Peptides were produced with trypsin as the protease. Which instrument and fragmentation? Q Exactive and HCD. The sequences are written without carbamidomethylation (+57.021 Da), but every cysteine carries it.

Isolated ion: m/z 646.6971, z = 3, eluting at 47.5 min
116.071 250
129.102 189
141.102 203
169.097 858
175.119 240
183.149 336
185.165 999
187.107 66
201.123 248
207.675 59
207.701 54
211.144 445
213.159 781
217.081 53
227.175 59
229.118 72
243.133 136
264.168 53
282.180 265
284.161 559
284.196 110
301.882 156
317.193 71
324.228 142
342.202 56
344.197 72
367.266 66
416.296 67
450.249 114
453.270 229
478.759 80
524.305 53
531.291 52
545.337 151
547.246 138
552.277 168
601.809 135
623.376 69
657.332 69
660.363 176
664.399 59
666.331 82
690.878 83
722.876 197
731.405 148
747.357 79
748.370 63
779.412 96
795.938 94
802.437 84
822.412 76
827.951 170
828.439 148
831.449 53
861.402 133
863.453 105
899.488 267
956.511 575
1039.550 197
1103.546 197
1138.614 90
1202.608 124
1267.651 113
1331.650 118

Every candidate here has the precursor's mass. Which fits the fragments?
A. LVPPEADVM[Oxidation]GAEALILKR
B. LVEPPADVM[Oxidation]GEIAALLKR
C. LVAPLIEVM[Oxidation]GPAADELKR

Chosen: C (LVAPLIEVM[Oxidation]GPAADELKR).

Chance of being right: 99%
Ion assignments:
175.12: y1
416.30: y3
545.34: y4
660.36: y5
731.41: y6
802.44: y7
899.49: y8
450.25: y8^2
956.51: y9
478.76: y9^2
1103.55: y10
552.28: y10^2
1202.61: y11
601.81: y11^2
1331.65: y12
666.33: y12^2
722.88: y13^2
779.41: y14^2
827.95: y15^2
863.45: y16^2
213.16: b2
284.20: b3
264.17: y4-18^2
1039.55: y10-64
1138.61: y11-64
1267.65: y12-64
657.33: y12-18^2
690.88: y13-64^2
795.94: y15-64^2
185.17: a2
141.10: internal-AP-28
169.10: internal-AP
183.15: internal-PL-28
201.12: internal-EV-28
211.14: internal-PL
227.18: internal-LI
229.12: internal-EV
243.13: internal-IE
282.18: internal-APL
324.23: internal-PLI
342.20: internal-IEV
453.27: internal-PLIE